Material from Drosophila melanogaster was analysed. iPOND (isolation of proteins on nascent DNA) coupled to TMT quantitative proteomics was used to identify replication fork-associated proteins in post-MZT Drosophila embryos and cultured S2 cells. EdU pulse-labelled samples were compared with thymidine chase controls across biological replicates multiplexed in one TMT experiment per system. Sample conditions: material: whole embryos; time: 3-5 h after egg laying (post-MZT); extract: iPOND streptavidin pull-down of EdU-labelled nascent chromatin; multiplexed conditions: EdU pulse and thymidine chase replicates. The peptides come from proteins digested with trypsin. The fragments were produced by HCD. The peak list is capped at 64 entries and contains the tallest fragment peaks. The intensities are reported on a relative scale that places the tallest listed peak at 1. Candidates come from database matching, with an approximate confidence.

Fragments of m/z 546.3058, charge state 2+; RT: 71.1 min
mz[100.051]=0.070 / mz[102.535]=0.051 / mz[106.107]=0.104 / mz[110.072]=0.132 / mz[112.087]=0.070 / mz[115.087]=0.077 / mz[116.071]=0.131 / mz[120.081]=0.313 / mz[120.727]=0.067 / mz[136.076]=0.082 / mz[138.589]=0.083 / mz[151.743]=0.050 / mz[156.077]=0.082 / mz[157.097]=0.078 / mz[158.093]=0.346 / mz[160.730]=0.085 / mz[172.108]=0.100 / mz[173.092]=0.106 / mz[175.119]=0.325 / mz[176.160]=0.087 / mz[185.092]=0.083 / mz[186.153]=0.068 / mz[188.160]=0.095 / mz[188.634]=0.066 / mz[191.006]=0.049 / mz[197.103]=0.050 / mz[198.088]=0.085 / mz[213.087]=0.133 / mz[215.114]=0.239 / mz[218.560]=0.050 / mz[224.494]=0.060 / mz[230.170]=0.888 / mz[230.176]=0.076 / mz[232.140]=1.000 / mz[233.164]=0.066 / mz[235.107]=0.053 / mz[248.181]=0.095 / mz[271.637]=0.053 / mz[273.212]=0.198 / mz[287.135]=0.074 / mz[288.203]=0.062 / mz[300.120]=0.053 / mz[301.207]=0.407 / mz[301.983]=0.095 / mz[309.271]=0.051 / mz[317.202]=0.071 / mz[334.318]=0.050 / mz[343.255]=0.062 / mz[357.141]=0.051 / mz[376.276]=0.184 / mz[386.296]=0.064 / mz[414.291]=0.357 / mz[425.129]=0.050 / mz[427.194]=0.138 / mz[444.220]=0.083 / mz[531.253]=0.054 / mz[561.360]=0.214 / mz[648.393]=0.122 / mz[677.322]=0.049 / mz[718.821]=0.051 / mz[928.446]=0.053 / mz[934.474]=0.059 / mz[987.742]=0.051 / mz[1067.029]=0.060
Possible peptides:
  [TMT6plex]-ALFSPDGR: 99%
Modified residues: a TMT 6/10/11-plex tag on the N-terminus | Theoretical neutral mass: 1090.5974 Da | Matched intensity: 63% | Neutral mass: 1090.597 Da | Termini: one end was not made by the enzyme | Order taken from the database: P5-D6
Assigned peaks: 112.087 -> immonium R-NH3; 120.081 -> immonium F; 157.097 -> SP-CO internal; 158.093 -> y1-NH3; 175.119 -> y1; 185.092 -> SP internal; 213.087 -> PD internal; 215.114 -> y2-NH3; 230.170 -> cleaved tag; 232.140 -> y2; 235.107 -> FS internal; 273.212 -> a1; 300.120 -> SPD internal; 301.207 -> b1; 357.141 -> SPDG internal; 386.296 -> a2; 414.291 -> b2; 427.194 -> y4-NH3; 444.220 -> y4; 531.253 -> y5; 561.360 -> b3; 648.393 -> b4